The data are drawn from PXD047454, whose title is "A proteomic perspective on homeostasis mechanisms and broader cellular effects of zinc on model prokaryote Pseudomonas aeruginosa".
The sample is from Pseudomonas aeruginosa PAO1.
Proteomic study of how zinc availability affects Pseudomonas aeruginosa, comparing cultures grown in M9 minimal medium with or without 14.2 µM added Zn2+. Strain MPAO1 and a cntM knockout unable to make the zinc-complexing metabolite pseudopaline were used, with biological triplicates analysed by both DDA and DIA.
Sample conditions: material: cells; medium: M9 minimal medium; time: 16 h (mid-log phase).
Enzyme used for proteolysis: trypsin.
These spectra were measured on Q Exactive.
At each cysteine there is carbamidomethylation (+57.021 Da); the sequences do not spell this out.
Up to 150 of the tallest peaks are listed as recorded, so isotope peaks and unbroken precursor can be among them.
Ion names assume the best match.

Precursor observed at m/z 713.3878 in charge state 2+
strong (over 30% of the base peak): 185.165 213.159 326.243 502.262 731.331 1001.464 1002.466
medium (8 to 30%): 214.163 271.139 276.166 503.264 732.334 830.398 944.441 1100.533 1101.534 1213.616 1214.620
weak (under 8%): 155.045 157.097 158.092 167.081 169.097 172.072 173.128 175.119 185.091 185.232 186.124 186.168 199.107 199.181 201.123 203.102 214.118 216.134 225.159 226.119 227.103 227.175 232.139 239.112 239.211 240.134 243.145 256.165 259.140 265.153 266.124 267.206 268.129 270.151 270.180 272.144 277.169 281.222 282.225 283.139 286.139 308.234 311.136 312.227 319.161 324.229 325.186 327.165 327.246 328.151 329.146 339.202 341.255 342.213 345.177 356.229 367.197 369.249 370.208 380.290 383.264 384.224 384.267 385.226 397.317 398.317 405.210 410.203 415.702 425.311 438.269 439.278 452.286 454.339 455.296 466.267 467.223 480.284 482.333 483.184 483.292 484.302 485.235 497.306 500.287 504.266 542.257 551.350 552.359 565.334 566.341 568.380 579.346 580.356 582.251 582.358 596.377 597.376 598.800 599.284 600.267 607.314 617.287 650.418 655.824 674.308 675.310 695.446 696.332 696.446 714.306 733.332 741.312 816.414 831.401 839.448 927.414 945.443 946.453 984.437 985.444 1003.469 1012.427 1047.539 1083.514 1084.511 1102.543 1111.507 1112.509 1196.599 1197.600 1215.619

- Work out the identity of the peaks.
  [(157.097, "internal VG"), (158.092, "y1-NH3"), (172.072, "internal GN"), (175.119, "y1"), (185.165, "a2"), (186.124, "internal NV-CO"), (186.168, "a2 iso1"), (199.107, "internal PE-CO"), (199.181, "internal IL-CO"), (213.159, "b2"), (214.118, "internal NV"), (214.163, "b2 iso1"), (227.103, "internal PE"), (227.175, "internal IL"), (259.140, "y2-NH3"), (270.180, "internal LVG"), (271.139, "internal VGN"), (272.144, "internal VGN iso1"), (276.166, "y2"), (277.169, "y2 iso1"), (308.234, "b3-H2O"), (326.243, "b3"), (327.246, "b3 iso1"), (328.151, "internal PET"), (329.146, "internal VGGD"), (370.208, "internal VGNV"), (383.264, "internal ILVG"), (384.224, "internal LVGN"), (384.267, "internal ILVG iso1"), (385.226, "internal LVGN iso1"), (397.317, "a4"), (398.317, "a4 iso1"), (405.210, "y3"), (415.702, "y8 2+"), (425.311, "b4"), (454.339, "a5"), (482.333, "b5"), (485.235, "y4-NH3"), (502.262, "y4"), (503.264, "y4 iso1"), (504.266, "y4 iso2"), (542.257, "y11-NH3 2+"), (568.380, "a6"), (579.346, "b6-NH3"), (596.377, "b6"), (597.376, "b6 iso1"), (598.800, "y12-NH3 2+"), (599.284, "y5-H2O"), (600.267, "y5-NH3"), (607.314, "y12 2+"), (617.287, "y5"), (674.308, "y6"), (675.310, "y6 iso1"), (695.446, "b7"), (696.446, "b7 iso1"), (731.331, "y7"), (732.334, "y7 iso1"), (733.332, "y7 iso2"), (830.398, "y8"), (831.401, "y8 iso1"), (927.414, "y9-NH3"), (944.441, "y9"), (945.443, "y9 iso1"), (946.453, "y9 iso2"), (984.437, "y10-NH3"), (985.444, "y10-NH3 iso1"), (1001.464, "y10"), (1002.466, "y10 iso1"), (1003.469, "y10 iso2"), (1083.514, "y11-NH3"), (1084.511, "y11-NH3 iso1"), (1100.533, "y11"), (1101.534, "y11 iso1"), (1102.543, "y11 iso2"), (1196.599, "y12-NH3"), (1197.600, "y12-NH3 iso1"), (1213.616, "y12"), (1214.620, "y12 iso1"), (1215.619, "y12 iso2")]

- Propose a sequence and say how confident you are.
  - VILVGNVGGDPETR: 99%